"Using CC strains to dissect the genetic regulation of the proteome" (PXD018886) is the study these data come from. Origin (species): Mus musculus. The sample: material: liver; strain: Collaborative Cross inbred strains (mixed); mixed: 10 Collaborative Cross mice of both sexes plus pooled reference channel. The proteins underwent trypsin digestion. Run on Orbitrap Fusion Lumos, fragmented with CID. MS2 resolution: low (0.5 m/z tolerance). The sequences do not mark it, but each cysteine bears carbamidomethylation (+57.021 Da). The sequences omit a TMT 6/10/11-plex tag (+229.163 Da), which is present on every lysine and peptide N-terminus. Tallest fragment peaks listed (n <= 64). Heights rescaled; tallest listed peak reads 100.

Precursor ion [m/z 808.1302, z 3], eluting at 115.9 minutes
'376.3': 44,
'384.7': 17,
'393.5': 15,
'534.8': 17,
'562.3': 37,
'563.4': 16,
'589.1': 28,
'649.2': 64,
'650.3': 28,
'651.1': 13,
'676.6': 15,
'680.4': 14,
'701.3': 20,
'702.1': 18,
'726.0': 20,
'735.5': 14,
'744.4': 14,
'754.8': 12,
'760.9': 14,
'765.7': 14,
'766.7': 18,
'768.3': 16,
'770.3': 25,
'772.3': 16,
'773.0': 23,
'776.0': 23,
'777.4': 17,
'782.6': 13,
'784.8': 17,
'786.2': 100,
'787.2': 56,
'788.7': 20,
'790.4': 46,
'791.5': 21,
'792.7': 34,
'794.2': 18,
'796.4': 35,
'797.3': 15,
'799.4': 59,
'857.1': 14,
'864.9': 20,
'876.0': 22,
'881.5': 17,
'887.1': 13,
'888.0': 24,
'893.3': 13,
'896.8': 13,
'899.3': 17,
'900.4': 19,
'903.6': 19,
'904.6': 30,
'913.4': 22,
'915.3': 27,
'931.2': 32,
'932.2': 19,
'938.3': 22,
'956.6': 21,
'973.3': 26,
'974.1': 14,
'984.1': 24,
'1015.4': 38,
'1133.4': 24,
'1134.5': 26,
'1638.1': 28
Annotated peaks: 376.3 = y1 +K | 562.3 = y3 +SV | 649.2 = y4 +S | 786.2 = y5 +H | 899.3 = y6 +L | 1133.4 = y8 +SF | 760.9 = y12++ | 1015.4 = y17++ | 903.6 = b6 | 589.1 = b9++ +SEG | 931.2 = b15++ | 768.3 = y5-H2O | 881.5 = y6-H2O | 973.3 = b7-NH3 | 563.4 = y3 isotope | 650.3 = y4 isotope | 787.2 = y5 isotope
Rank 1: YGLLQVSEGLSFLHSSVK
Match confidence: very strong
Theoretical neutral mass: 2421.3673 Da
Precursor mass error: +0.6 ppm
Explained intensity: 37%
Cleavages seen: 9 of 17
From protein: SCY1-like protein 2 (Scyl2, Q8CFE4)
Neutral mass: 2421.369 Da
Order taken from the database: G2-V6, S7-G9, S11-F12, S16-V17